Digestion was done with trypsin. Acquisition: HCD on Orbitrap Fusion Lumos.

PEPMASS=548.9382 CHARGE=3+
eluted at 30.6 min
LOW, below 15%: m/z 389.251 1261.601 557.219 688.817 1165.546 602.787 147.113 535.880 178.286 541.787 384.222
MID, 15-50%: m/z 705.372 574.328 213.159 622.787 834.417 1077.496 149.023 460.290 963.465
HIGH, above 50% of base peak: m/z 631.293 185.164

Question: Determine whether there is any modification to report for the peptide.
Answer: Yes - a diglycine remnant of ubiquitin on K13.

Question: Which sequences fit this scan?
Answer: VLGNPSNEEMNAK[GG]K
P(correct): 0.99
Alternatives: none found

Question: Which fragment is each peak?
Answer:
y1: 147.113
a2: 185.164
b2: 213.159
b4: 384.222
y2: 389.251
y3: 460.290
internal-PSNEE: 557.219
y4: 574.328
y10-17^2: 622.787
y10^2: 631.293
y5: 705.372
y6: 834.417
y7: 963.465
y8: 1077.496
y10: 1261.601

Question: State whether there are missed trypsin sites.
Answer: No.

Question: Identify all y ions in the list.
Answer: y1, y2, y3, y4, y5, y6, y7, y8 and y10.

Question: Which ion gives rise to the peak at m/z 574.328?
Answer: The m/z 574.328 peak is y4, meaning the last 4 residues (NAKK), charge 1+.

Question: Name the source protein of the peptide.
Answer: Myosin light chain 1/3, skeletal muscle isoform (Myl1, P05977), residues 88 to 101.